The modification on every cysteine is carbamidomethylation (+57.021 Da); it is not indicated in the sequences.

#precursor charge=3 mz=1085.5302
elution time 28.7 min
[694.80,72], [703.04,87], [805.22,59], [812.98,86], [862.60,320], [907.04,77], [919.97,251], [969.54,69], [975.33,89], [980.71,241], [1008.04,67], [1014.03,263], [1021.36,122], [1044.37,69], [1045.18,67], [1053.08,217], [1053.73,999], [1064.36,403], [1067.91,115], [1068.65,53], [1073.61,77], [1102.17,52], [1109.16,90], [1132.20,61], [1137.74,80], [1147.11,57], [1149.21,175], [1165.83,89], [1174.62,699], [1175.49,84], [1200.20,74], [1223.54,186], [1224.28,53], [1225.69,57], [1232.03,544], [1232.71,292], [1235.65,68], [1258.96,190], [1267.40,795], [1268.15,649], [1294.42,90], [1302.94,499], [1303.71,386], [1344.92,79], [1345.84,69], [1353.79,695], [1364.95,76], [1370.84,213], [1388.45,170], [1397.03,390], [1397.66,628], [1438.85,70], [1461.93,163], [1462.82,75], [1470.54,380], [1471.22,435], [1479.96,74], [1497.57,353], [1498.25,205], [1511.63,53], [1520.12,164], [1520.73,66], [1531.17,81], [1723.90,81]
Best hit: SQVFSTAADNQPAVDVHVLQGERPM[Oxidation]ANDNK
ID confidence: very high
Modifications: oxidation on M25
Elemental formula: C136H216N42O49S
Theoretical neutral mass: 3253.5422 Da
Precursor mass error: +8.2 ppm
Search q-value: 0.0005
Source protein: Chaperone protein DnaK (dnaK, A0A2T5ILN3)
Location: 394-423
Organism: Trichococcus patagoniensis
Stretches of unproven order: S1-Q2, P12-A13, H17-V18, L19-R23, P24-D28, N29-K30
Fragment ions:
- y12++, 694.80
- y19+++, 703.04
- y7+, 805.22
- y14++, 812.98
- y15++, 862.60
- y16++, 919.97
- y17++, 969.54
- y28+++, 1014.03
- b10+, 1021.36
- y19++, 1053.73
- y9-NH3+, 1073.61
- y21-H2O++, 1165.83
- y21++, 1174.62
- y22-NH3++ or y22-H2O++, 1223.54
- b23++, 1225.69
- y22++, 1232.03
- y23++, 1267.40
- y24++, 1302.94
- y25++, 1353.79
- y12+ or y26-H2O++, 1388.45
- y26++, 1397.66
- y27-H2O++, 1461.93
- y27++, 1470.54
- b28++, 1497.57
- y28++, 1520.12
- y15+, 1723.90

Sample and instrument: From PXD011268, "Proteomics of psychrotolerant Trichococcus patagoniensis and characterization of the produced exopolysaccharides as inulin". Organism of origin: Trichococcus patagoniensis. Proteins were subjected to digestion with trypsin. The instrument was LTQ Orbitrap, and the fragmentation method was CID. Fragments were measured at unit resolution, so match them within 0.5 m/z.